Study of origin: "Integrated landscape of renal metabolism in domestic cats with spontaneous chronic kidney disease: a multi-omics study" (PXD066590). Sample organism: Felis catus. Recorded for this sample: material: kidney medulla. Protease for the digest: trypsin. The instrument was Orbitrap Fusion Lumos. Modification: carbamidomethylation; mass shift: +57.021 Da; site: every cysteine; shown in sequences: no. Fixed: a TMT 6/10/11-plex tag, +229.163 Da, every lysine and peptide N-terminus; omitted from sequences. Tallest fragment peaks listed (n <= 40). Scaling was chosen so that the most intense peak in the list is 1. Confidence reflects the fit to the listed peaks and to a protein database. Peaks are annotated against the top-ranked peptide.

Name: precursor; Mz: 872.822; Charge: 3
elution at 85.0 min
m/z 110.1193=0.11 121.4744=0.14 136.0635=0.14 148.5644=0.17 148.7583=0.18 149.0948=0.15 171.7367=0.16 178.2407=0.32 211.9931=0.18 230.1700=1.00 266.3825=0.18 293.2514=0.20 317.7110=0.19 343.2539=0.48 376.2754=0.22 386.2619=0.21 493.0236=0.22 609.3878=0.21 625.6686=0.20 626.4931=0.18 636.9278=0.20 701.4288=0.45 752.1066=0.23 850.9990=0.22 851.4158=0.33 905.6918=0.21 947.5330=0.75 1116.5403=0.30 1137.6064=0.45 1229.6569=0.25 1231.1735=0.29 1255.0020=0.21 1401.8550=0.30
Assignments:
376.2754 → y1
947.5330 → y7
1401.8550 → y9
701.4288 → y9²⁺
850.9990 → y12²⁺
1137.6064 → y17²⁺
343.2539 → b1
1116.5403 → b8
230.1700 → cleaved tag
Best hit: LPSMEEAEVPKPQTSASK
Certainty: strong
PTMs: only the fixed ones | Calculated mass: 2615.4449 Da | Intensity explained: 46% | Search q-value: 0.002 | Organism: Felis catus | Residues the ladder does not order: P2-E6, A7-E8, P10-K11, P12-S17